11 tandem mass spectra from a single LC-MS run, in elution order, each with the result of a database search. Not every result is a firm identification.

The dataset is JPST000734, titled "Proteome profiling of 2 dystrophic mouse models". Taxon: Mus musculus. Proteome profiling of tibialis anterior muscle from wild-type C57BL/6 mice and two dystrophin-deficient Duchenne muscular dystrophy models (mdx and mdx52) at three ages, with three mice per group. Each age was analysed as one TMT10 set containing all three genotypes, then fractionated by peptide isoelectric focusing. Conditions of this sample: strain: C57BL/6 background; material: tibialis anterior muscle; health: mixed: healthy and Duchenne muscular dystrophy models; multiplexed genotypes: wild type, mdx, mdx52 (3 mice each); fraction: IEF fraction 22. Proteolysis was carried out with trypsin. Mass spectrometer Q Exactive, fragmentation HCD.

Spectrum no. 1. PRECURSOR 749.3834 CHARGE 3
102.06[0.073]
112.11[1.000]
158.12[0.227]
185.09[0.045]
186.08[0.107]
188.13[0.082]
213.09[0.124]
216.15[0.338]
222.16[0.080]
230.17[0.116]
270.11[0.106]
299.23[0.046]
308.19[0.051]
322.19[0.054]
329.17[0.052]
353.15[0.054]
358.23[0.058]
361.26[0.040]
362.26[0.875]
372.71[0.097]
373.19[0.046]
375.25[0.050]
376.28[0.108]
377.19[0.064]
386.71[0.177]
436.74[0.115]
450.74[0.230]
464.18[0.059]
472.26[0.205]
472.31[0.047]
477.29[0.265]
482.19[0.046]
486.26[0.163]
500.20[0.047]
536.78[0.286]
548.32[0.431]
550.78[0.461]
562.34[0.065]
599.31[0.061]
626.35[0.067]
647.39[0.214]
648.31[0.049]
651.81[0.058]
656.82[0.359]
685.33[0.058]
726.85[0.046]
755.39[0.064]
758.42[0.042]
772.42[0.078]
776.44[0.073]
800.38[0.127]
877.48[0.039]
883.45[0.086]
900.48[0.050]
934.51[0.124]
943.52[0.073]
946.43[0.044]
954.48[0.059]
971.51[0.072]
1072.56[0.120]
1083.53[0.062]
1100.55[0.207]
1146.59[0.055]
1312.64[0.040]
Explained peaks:
* 376.28 = y1 +K(+229.16)
* 548.32 = y3 +GD
* 647.39 = y4 +V
* 776.44 = y5 +E
* 877.48 = y6 +T
* 934.51 = y7 +G
* 1146.59 = y9 +PD
* 358.23 = b1 +(+229.16)-Q
* 322.19 = b3++ +RE
* 772.42 = b4 +E
* 386.71 = b4++
* 900.48 = b5 +Q
* 450.74 = b5++
* 971.51 = b6 +A
* 486.26 = b6++
* 1100.55 = b7 +E
* 550.78 = b7++
* 599.31 = b8++ +P
* 1312.64 = b9 +D
* 656.82 = b9++
* 685.33 = b10++ +G
* 800.38 = b12++ +TE
* 758.42 = y5-H2O
* 626.35 = b3-NH3
* 755.39 = b4-NH3
* 883.45 = b5-NH3
* 954.48 = b6-NH3
* 1083.53 = b7-NH3
* 648.31 = b9-NH3++
* 726.85 = b11-H2O++
* 943.52 = a6
* 1072.56 = a7
* 185.09 = int PD-CO
* 213.09 = int PD
* 270.11 = int PDG
* 500.20 = int PDGTE
* 102.06 = imm E
* 230.17 = intact tag
Suggested sequence: (+229.16)-QREEQAEPDGTEVGDK(+229.16) (confidence 75%)

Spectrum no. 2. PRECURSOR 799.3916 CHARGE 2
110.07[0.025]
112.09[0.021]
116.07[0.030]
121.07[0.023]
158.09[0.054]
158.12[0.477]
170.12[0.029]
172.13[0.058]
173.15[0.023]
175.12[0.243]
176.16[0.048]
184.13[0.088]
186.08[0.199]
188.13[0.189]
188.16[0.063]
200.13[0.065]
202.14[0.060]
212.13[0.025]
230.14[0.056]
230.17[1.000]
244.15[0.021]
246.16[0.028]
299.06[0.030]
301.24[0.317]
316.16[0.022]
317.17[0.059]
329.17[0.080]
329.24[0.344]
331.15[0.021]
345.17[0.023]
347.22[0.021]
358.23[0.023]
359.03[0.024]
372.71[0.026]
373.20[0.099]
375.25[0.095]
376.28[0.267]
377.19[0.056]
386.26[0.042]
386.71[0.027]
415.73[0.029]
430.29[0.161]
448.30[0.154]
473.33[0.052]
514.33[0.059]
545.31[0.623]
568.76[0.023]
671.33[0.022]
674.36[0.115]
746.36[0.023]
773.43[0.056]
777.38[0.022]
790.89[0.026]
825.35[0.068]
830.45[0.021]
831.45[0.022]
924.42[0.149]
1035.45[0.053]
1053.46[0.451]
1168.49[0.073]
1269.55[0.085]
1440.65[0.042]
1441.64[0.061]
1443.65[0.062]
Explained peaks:
* 175.12 = y1 +R
* 246.16 = y2 +A
* 825.35 = y8
* 924.42 = y9 +V
* 1053.46 = y10 +E
* 1168.49 = y11 +N(+0.98)
* 329.24 = b1 +(+229.16)-V
* 430.29 = b2 +T
* 545.31 = b3 +N(+0.98)
* 674.36 = b4 +E
* 773.43 = b5 +V
* 830.45 = b6 +G
* 158.09 = y1-NH3
* 316.16 = y3-NH3
* 1035.45 = y10-H2O
* 301.24 = a1
* 112.09 = imm R-NH3
* 230.17 = intact tag
* 831.45 = b6 13C
Suggested sequence: (+229.16)-VTN(+0.98)EVGSSTC(+57.02)SAR (confidence 99%)
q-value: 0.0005

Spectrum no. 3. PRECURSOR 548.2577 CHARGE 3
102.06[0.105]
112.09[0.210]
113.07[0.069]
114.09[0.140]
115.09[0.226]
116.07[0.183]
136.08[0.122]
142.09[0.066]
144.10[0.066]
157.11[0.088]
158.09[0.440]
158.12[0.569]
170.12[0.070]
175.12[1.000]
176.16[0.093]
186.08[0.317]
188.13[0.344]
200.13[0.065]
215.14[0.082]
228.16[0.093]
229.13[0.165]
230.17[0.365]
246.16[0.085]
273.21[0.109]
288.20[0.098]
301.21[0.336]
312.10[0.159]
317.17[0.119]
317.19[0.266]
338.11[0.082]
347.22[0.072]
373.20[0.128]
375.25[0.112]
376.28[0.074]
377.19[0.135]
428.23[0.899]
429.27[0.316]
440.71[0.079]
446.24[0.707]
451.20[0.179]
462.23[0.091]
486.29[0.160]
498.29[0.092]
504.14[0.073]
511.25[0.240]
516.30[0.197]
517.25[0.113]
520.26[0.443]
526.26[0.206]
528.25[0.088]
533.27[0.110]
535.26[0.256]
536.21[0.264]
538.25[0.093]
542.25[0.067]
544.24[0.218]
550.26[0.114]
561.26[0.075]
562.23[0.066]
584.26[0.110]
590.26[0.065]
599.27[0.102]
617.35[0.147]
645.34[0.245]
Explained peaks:
* 175.12 = y1 +R
* 246.16 = y2 +A
* 317.19 = y3 +A
* 446.24 = y4 +E
* 301.21 = b1 +(+229.16)-A
* 429.27 = b2 +Q
* 516.30 = b3 +S
* 645.34 = b4 +E
* 157.11 = y1-H2O
* 158.09 = y1-NH3
* 229.13 = y2-NH3
* 428.23 = y4-H2O
* 498.29 = b3-H2O
* 273.21 = a1
* 617.35 = a4
* 542.25 = precursor-H2O+++
* 102.06 = imm E
* 112.09 = imm R-NH3
* 230.17 = intact tag
Suggested sequence: (+229.16)-AQSELSGAADEAAR, carrying a calcium ion in place of two protons (+37.947 Da) at an undetermined site (confidence 90%)

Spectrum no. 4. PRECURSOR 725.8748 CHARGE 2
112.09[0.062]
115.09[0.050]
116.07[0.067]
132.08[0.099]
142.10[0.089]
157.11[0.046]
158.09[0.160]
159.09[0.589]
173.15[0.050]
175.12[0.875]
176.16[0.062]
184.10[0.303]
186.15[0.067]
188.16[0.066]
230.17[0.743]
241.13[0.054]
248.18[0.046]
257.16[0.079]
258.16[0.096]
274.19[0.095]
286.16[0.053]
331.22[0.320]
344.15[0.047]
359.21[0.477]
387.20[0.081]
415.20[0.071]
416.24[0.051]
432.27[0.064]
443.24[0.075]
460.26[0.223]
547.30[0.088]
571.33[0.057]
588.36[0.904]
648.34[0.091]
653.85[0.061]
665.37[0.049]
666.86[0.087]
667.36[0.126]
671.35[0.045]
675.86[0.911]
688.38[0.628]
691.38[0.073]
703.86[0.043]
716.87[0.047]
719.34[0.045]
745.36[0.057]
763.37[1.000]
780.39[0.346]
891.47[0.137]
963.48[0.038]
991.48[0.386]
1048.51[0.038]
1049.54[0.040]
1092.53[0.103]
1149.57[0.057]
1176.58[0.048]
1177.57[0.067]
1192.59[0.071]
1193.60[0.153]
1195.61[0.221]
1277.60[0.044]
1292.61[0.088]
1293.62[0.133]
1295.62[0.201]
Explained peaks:
* 175.12 = y1 +R
* 274.19 = y2 +V
* 688.38 = y4 +K(+100.02)W
* 1092.53 = y8
* 359.21 = b1 +(+229.16)-E
* 460.26 = b2 +T
* 547.30 = b3 +S
* 648.34 = b4 +T
* 763.37 = b5 +D
* 991.48 = b6 +K(+100.02)
* 1177.57 = b7 +W
* 157.11 = y1-H2O
* 158.09 = y1-NH3
* 257.16 = y2-NH3
* 443.24 = y3-NH3
* 671.35 = y4-NH3
* 745.36 = b5-H2O
* 331.22 = a1
* 432.27 = a2
* 963.48 = a6
* 1149.57 = a7
* 716.87 = precursor-H2O++
* 258.16 = int WV-CO
* 286.16 = int WV
* 344.15 = int DK(+100.02)
* 387.20 = int K(+100.02)W-CO
* 415.20 = int K(+100.02)W
* 112.09 = imm R-NH3
* 159.09 = imm W
* 230.17 = intact tag
Suggested sequence: (+229.16)-ETSTDK(+100.02)WVR (confidence 85%)
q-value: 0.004

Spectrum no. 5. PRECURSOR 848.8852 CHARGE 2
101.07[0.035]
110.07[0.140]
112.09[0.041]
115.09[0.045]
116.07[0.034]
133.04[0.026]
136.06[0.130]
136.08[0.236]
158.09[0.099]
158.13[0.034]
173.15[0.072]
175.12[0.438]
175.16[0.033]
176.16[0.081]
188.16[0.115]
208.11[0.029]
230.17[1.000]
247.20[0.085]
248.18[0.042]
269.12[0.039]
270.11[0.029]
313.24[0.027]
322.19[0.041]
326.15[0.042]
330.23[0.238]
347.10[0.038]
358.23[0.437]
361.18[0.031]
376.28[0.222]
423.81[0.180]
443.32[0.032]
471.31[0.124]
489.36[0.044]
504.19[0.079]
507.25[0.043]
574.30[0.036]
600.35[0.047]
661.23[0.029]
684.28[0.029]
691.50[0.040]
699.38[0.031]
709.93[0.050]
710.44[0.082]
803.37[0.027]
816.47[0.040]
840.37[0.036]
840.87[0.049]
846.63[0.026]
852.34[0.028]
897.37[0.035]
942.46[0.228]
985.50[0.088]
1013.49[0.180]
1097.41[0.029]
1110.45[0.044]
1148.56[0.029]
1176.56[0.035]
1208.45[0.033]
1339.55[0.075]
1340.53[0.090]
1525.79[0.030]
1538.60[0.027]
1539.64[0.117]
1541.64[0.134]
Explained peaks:
* 175.12 = y1 +R
* 361.18 = y3 +GE
* 684.28 = y5 +YC(+57.02)
* 1097.41 = y9
* 1339.55 = y11 +LE
* 358.23 = b1 +(+229.16)-Q
* 471.31 = b2 +L
* 600.35 = b3 +E
* 942.46 = b6 +D(-18.01)MN
* 1013.49 = b7 +A
* 1176.56 = b8 +Y
* 158.09 = y1-NH3
* 504.19 = y4-NH3
* 852.34 = y7-NH3
* 1208.45 = y10-H2O
* 330.23 = a1
* 443.32 = a2
* 985.50 = a7
* 1148.56 = a8
* 840.37 = precursor-NH3++
* 347.10 = int C(+57.02)GE
* 101.07 = imm Q
* 112.09 = imm R-NH3
* 133.04 = imm C(cam)
* 136.08 = imm Y
* 230.17 = intact tag
* 840.87 = precursor-NH3++ 13C
Suggested sequence: (+229.16)-QLED(-18.01)MNAYC(+57.02)GER (confidence 85%)
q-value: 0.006

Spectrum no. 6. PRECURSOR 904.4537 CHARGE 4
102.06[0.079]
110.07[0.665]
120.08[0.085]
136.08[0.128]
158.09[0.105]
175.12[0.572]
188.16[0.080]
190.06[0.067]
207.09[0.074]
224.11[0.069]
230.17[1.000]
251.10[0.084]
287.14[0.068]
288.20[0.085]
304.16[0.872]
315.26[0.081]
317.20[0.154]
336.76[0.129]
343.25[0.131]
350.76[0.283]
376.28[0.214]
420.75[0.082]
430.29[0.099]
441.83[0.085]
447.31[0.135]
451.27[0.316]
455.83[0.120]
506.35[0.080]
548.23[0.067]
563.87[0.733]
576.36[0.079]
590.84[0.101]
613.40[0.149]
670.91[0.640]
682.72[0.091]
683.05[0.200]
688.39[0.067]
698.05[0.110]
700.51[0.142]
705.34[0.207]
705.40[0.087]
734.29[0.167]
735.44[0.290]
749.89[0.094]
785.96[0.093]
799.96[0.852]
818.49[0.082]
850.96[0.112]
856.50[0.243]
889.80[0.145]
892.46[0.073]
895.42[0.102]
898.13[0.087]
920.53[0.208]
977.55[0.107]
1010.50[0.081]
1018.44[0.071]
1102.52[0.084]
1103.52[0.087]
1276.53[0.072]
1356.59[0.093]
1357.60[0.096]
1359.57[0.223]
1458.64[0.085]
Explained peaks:
* 175.12 = y1 +R
* 304.16 = y2 +E
* 548.23 = y4 +ED
* 734.29 = y6 +GE
* 1018.44 = y9 +NGI
* 1276.53 = y11 +EE
* 343.25 = b1 +(+229.16)-L
* 700.51 = b2 +K(+229.16)
* 350.76 = b2++
* 455.83 = b4++ +PL
* 506.35 = b5++ +T
* 563.87 = b6++ +D
* 613.40 = b7++ +V
* 670.91 = b8++ +D
* 735.44 = b9++ +E
* 799.96 = b10++ +E
* 856.50 = b11++ +I
* 920.53 = b12++ +Q
* 977.55 = b13++ +N
* 158.09 = y1-NH3
* 287.14 = y2-NH3
* 1359.57 = y12-CH4SO
* 1458.64 = y13-CH4SO
* 447.31 = b4-NH3++
* 315.26 = a1
* 102.06 = imm E
* 110.07 = imm H
* 230.17 = intact tag
Suggested sequence: (+229.16)-LK(+229.16)PLTDVDEEIQNHVM(+15.99)EENGIGEEDER picked at isotope +2 (confidence 95%)
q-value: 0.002

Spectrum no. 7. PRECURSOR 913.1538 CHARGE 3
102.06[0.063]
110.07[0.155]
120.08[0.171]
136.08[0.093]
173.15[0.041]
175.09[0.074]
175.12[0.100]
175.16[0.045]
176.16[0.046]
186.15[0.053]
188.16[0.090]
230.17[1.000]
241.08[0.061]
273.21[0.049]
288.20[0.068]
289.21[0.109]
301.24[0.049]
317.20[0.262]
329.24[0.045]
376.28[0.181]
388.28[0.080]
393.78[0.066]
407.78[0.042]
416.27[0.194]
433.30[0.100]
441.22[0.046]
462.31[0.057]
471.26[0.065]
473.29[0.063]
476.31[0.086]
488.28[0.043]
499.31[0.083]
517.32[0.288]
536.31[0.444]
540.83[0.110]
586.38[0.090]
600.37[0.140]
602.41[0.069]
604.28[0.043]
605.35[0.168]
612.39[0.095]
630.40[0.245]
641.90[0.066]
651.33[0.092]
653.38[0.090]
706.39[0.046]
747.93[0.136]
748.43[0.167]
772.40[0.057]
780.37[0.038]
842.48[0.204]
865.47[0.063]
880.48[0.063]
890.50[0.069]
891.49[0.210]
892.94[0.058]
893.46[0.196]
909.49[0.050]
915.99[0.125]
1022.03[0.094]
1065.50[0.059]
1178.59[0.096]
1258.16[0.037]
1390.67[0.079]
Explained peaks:
* 376.28 = y1 +K(+229.16)
* 536.31 = y2 +C(+57.02)
* 651.33 = y3 +D
* 780.37 = y4 +E
* 893.46 = y5 +L
* 1065.50 = y7 +GD
* 1178.59 = y8 +L
* 1390.67 = y10 +PD
* 317.20 = b1 +(+229.16)-S
* 416.27 = b2 +V
* 517.32 = b3 +T
* 630.40 = b4 +L
* 842.48 = b6 +PD
* 600.37 = b7++ +K(+229.16)
* 499.31 = b3-H2O
* 612.39 = b4-H2O
* 289.21 = a1
* 388.28 = a2
* 602.41 = a4
* 891.49 = precursor-CH4SO+++
* 102.06 = imm E
* 230.17 = intact tag
Suggested sequence: (+229.16)-SVTLPDK(+229.16)M(+15.99)PDLGDLEDC(+57.02)K(+229.16) picked at isotope +1 (confidence 98%)
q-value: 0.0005

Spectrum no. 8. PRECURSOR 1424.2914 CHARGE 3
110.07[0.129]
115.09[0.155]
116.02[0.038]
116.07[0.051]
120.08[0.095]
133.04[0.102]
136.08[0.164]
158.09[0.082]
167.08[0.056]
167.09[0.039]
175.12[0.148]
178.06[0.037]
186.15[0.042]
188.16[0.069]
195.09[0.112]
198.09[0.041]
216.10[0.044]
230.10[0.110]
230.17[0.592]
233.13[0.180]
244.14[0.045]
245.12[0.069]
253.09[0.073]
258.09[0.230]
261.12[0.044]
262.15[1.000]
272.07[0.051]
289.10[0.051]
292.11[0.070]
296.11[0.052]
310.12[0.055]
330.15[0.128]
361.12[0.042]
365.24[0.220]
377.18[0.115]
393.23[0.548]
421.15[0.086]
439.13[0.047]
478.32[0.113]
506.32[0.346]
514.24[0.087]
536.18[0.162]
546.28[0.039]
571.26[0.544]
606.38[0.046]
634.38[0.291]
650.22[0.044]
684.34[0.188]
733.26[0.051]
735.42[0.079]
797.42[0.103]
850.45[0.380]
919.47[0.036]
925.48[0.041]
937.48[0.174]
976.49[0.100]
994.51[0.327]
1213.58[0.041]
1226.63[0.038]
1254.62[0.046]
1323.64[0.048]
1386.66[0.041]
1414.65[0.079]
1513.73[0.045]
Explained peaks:
* 175.12 = y1 +R
* 262.15 = y2 +S
* 377.18 = y3 +D
* 514.24 = y4 +H
* 571.26 = y5 +G
* 684.34 = y6 +I
* 797.42 = y7 +L
* 925.48 = y8 +Q
* 1213.58 = y10 +C(+57.02)Q
* 393.23 = b1 +(+229.16)-Y
* 506.32 = b2 +I
* 634.38 = b3 +Q
* 735.42 = b4 +T
* 850.45 = b5 +D
* 937.48 = b6 +S
* 994.51 = b7 +G
* 1254.62 = b9 +PY
* 1414.65 = b10 +C(+57.02)
* 1513.73 = b11 +V
* 158.09 = y1-NH3
* 244.14 = y2-H2O
* 245.12 = y2-NH3
* 919.47 = b6-H2O
* 976.49 = b7-H2O
* 365.24 = a1
* 478.32 = a2
* 606.38 = a3
* 1226.63 = a9
* 1386.66 = a10
* 167.09 = int GH-CO
* 195.09 = int GH
* 198.09 = int NT-H2O
* 216.10 = int NT
* 230.10 = int PC(+57.02)-CO
* 233.13 = int PY-CO
* 253.09 = int HD
* 258.09 = int PC(+57.02)
* 261.12 = int PY
* 289.10 = int C(+57.02)Q
* 310.12 = int GHD
* 361.12 = int C(+57.02)AE
* 421.15 = int PYC(+57.02)
* 439.13 = int C(+57.02)YD
* 536.18 = int PC(+57.02)YD
* 650.22 = int PC(+57.02)YDN
* 110.07 = imm H
* 120.08 = imm F
* 133.04 = imm C(cam)
* 136.08 = imm Y
* 230.17 = intact tag
Suggested sequence: (+229.16)-YIQTDSGPYC(+57.02)VPC(+57.02)YDNTFANTC(+57.02)AEC(+57.02)QQLIGHDSR picked at isotope +1 (confidence 85%); alternatively (+229.16)-YIQTDSGPYC(+57.02)VPC(+57.02)YDN(+0.98)TFANTC(+57.02)AEC(+57.02)QQLIGHDSR (confidence 10%)
Deamidation and a 13C precursor both add about 1 Da.
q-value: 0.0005

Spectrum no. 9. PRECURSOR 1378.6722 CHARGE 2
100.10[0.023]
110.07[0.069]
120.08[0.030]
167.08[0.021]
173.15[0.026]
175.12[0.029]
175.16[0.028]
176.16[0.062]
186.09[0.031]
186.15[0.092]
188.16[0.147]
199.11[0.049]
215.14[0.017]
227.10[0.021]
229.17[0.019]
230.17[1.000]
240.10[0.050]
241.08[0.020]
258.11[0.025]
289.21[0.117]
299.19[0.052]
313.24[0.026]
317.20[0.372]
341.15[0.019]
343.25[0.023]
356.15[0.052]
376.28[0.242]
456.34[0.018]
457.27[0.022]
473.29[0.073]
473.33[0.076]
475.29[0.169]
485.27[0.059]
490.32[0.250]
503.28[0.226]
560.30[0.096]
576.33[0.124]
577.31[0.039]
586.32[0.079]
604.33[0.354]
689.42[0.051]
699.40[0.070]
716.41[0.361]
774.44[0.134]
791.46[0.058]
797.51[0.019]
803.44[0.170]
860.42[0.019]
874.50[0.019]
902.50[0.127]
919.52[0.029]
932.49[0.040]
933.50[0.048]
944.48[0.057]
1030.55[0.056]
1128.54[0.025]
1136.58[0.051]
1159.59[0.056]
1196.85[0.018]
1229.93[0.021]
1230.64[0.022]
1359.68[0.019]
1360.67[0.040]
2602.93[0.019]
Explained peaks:
* 376.28 = y1 +K(+229.16)
* 490.32 = y2 +N
* 716.41 = y4 +PE
* 803.44 = y5 +S
* 932.49 = y6 +E
* 1136.58 = y8 +GF
* 317.20 = b1 +(+229.16)-S
* 503.28 = b2 +W
* 604.33 = b3 +T
* 774.44 = b5 +LG
* 902.50 = b6 +Q
* 1030.55 = b7 +Q
* 1159.59 = b8 +E
* 1230.64 = b9 +A
* 1359.68 = b10 +E
* 473.29 = y2-NH3
* 485.27 = b2-H2O
* 586.32 = b3-H2O
* 699.40 = b4-H2O
* 289.21 = a1
* 475.29 = a2
* 576.33 = a3
* 874.50 = a6
* 186.09 = int GQ
* 199.11 = int PE-CO
* 215.14 = int TL
* 227.10 = int PE
* 240.10 = int QE-H2O
* 258.11 = int QE
* 341.15 = int PEN
* 120.08 = imm F
* 230.17 = intact tag
* 933.50 = y6 13C
* 1360.67 = b10 13C
Suggested sequence: (+229.16)-SWTLGQQEAEMEGFESPENK(+229.16) picked at isotope +1 (confidence 99%)
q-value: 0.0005

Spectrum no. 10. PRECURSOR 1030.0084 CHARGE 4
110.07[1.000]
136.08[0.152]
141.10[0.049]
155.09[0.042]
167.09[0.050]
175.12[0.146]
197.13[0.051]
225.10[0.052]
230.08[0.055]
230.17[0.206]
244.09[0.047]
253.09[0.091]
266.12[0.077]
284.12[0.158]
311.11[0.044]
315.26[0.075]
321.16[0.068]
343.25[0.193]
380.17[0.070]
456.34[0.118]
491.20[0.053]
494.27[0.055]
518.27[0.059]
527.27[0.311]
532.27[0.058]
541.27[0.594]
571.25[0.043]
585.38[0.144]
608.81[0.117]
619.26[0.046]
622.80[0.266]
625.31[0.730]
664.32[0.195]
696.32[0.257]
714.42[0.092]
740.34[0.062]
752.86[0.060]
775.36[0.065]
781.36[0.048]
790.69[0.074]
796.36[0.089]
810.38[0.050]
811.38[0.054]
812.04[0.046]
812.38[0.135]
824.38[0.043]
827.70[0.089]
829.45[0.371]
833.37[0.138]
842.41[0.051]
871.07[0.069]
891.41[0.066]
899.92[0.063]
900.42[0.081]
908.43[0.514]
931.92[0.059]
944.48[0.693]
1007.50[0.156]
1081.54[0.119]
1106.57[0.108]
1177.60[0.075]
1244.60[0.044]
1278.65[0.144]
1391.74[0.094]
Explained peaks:
* 175.12 = y1 +R
* 494.27 = y4 +GVY
* 625.31 = y5 +M
* 740.34 = y6 +D
* 811.38 = y7 +A
* 908.43 = y8 +P
* 1007.50 = y9 +V
* 1106.57 = y10 +V
* 1177.60 = y11 +A
* 1278.65 = y12 +T
* 1391.74 = y13 +I
* 343.25 = b1 +(+229.16)-L
* 456.34 = b2 +L
* 585.38 = b3 +E
* 714.42 = b4 +E
* 829.45 = b5 +D
* 944.48 = b6 +D
* 1081.54 = b7 +H
* 541.27 = b7++
* 1244.60 = b8 +Y
* 622.80 = b8++
* 696.32 = b9++ +M(+15.99)
* 752.86 = b10++ +I
* 931.92 = b13++ +NED
* 790.69 = b18+++
* 833.37 = b19+++ +Q
* 871.07 = b20+++ +L
* 321.16 = y2-NH3
* 891.41 = y8-NH3
* 532.27 = b7-H2O++
* 315.26 = a1
* 197.13 = int VP
* 225.10 = int DH-CO
* 244.09 = int NE
* 253.09 = int DH
* 266.12 = int HQ
* 284.12 = int PAD
* 311.11 = int YM(+15.99)
* 380.17 = int QGGH
* 571.25 = int PADMGV
* 110.07 = imm H
* 136.08 = imm Y
* 230.17 = intact tag
* 812.38 = y7 13C
Suggested sequence: (+229.16)-LLEEDDHYM(+15.99)INEDQQGGHQLIITAVVPADMGVYR picked at isotope +2 (confidence 90%)
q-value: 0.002

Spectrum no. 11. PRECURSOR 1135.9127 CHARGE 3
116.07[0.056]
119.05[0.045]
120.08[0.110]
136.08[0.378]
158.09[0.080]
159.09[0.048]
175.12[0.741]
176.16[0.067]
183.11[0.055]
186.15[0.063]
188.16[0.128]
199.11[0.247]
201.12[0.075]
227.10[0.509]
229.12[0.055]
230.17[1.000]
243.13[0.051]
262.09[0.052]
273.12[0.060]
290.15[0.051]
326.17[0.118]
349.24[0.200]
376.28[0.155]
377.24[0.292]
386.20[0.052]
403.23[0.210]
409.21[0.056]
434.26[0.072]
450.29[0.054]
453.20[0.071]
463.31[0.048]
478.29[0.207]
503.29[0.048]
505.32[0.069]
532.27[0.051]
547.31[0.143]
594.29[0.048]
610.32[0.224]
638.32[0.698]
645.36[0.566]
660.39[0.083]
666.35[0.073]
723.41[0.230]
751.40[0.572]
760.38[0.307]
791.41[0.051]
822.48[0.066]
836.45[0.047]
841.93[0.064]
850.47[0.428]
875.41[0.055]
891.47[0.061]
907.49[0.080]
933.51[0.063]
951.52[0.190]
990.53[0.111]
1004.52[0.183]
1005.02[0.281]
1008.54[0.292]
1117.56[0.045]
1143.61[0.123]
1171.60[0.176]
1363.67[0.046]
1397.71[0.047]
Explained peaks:
* 175.12 = y1 +R
* 290.15 = y2 +D
* 403.23 = y3 +L
* 532.27 = y4 +E
* 645.36 = y5 +I
* 760.38 = y6 +D
* 875.41 = y7 +D
* 791.41 = y10++ +WYK(+229.16)
* 841.93 = y11++ +T
* 891.47 = y12++ +V
* 1004.52 = y14++ +PE
* 1117.56 = y16++ +PE
* 377.24 = b1 +(+229.16)-F
* 478.29 = b2 +T
* 638.32 = b3 +C(+57.02)
* 751.40 = b4 +I
* 850.47 = b5 +V
* 951.52 = b6 +T
* 1008.54 = b7 +G
* 1171.60 = b8 +Y
* 1397.71 = b10 +PE
* 158.09 = y1-NH3
* 273.12 = y2-NH3
* 386.20 = y3-NH3
* 933.51 = b6-H2O
* 990.53 = b7-H2O
* 349.24 = a1
* 450.29 = a2
* 610.32 = a3
* 723.41 = a4
* 822.48 = a5
* 1143.61 = a8
* 183.11 = int VT-H2O
* 199.11 = int PE-CO
* 201.12 = int VT
* 227.10 = int PE
* 229.12 = int EV
* 243.13 = int IE
* 262.09 = int TC(+57.02)
* 326.17 = int PEV
* 453.20 = int PEPE
* 120.08 = imm F
* 136.08 = imm Y
* 159.09 = imm W
* 230.17 = intact tag
* 1005.02 = y14++ 13C
Suggested sequence: (+229.16)-FTC(+57.02)IVTGYPEPEVTWYK(+229.16)DDIELDR picked at isotope +1 (confidence 99%)
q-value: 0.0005